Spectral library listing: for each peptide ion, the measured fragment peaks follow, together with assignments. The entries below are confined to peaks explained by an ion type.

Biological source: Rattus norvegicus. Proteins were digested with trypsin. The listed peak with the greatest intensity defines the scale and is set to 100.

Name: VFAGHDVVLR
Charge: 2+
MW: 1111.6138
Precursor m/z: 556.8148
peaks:
  (110.0713,44) <imm H>
  (112.0869,4) <imm R-NH3>
  (120.0807,100) <imm F>
  (158.0921,7) <y1-NH3>
  (167.0924,6) <GH-CO internal>
  (175.1185,36) <y1>
  (191.1173,8) <FA-CO internal>
  (195.0872,10) <GH internal>
  (215.1012,3) <DV internal>
  (219.1125,7) <FA internal>
  (219.1486,48) <a2>
  (247.1433,17) <b2>
  (253.0933,6) <HD internal>
  (271.1757,5) <y2-NH3>
  (288.2023,6) <y2>
  (310.1130,5) <GHD internal>
  (352.1598,2) <HDV internal>
  (369.7155,20) <y6++>
  (381.1514,9) <AGHD internal>
  (387.2697,5) <y3>
  (398.2262,14) <y7++>
  (433.7437,12) <y8++>
  (486.3383,25) <y4>
  (507.2800,8) <y9++>
  (601.3649,30) <y5>
  (738.4221,7) <y6>
  (795.4453,23) <y7>
  (866.4811,29) <y8>
  (1013.5457,5) <y9>
Match probability: 0.99

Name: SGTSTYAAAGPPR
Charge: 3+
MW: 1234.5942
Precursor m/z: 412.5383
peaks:
  (101.0711,9) <AG-CO internal>
  (112.0870,5) <imm R-NH3>
  (115.0866,28) <AA-CO internal>
  (117.0658,9) <a2>
  (127.0864,29) <GP-CO internal>
  (129.0656,10) <AG internal>
  (136.0754,100) <imm Y>
  (143.0812,21) <AA internal>
  (145.0604,9) <b2>
  (155.0811,26) <GP internal>
  (158.0920,6) <y1-NH3>
  (159.0759,7) <GT internal>
  (171.0758,13) <TS-H2O internal>
  (175.1185,40) <y1>
  (185.1155,27) <y3++>
  (189.0863,3) <TS internal>
  (195.1120,2) <PP internal>
  (200.1024,12) <AAG internal>
  (207.1122,6) <YA-CO internal>
  (226.1179,9) <AGP internal>
  (228.0972,11) <b3-H2O>
  (235.1071,6) <YA internal>
  (246.1079,7) <b3>
  (255.1444,15) <y2-NH3>
  (272.1710,26) <y2>
  (315.1287,6) <b4-H2O>
  (352.1969,32) <y3-NH3>
  (369.2231,38) <y3>
  (409.2171,12) <y4-NH3>
  (416.1766,6) <b5-H2O>
  (426.2445,99) <y4>
  (497.2814,72) <y5>
  (568.3184,39) <y6>
  (579.2393,7) <b6-H2O>
  (639.3550,16) <y7>
  (650.2773,9) <b7-H2O>
Match probability: 0.99

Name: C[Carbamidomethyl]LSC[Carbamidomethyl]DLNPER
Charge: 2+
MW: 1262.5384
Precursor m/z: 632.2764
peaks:
  (133.0429,23) <a1>
  (175.1188,24) <y1>
  (246.1265,100) <a2>
  (274.1212,11) <b2>
  (384.1870,14) <y3-NH3>
  (401.2132,18) <y3>
  (515.2576,14) <y4>
  (628.3396,17) <y5>
  (743.3667,14) <y6>
  (990.4280,48) <y8>
Match probability: 0.99

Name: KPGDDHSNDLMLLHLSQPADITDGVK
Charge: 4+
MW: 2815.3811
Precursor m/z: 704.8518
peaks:
  (101.0713,6) <imm Q>
  (101.1076,3) <a1>
  (104.0531,3) <imm M>
  (110.0715,100) <imm H>
  (129.1022,30) <y1-H2O>
  (130.0862,9) <y1-NH3>
  (141.1018,3) <PA-CO internal>
  (147.1126,14) <y1>
  (169.0967,4) <PA internal>
  (201.1233,4) <LS internal>
  (223.1550,5) <LH-CO internal>
  (226.1545,3) <b2>
  (251.1498,13) <LH internal>
  (274.1032,3) <TDG internal>
  (284.1238,10) <PAD internal>
  (303.2021,17) <y3>
  (317.1088,2) <SND internal>
  (325.6474,3) <b6++>
  (364.2334,4) <LLH internal>
  (385.1349,5) <PGDD internal>
  (418.2289,5) <y4>
  (458.2413,3) <y9++>
  (474.6953,2) <b9-H2O++>
  (475.1859,4) <b9-NH3++>
  (483.6980,16) <b9++>
  (513.2292,4) <b5>
  (519.2786,11) <y5>
  (522.1932,3) <PGDDH internal>
  (525.2515,4) <b14+++>
  (531.2361,3) <b10-H2O++>
  (540.2405,10) <b10++>
  (605.7615,10) <b11++>
  (613.2806,5) <PADITD internal>
  (632.3615,8) <y6>
  (650.2889,3) <b6>
  (662.3016,8) <b12++>
  (662.8023,8) <b12++ 13C>
  (718.8454,4) <b13++>
  (747.3864,11) <y7>
  (818.4218,5) <y8>
  (915.4754,23) <y9>
  (1026.5063,4) <y10-NH3>
  (1130.5684,10) <y11>
  (1243.6426,4) <y12>
  (1380.7096,3) <y13>
  (1436.6831,3) <b13>
Match probability: 0.99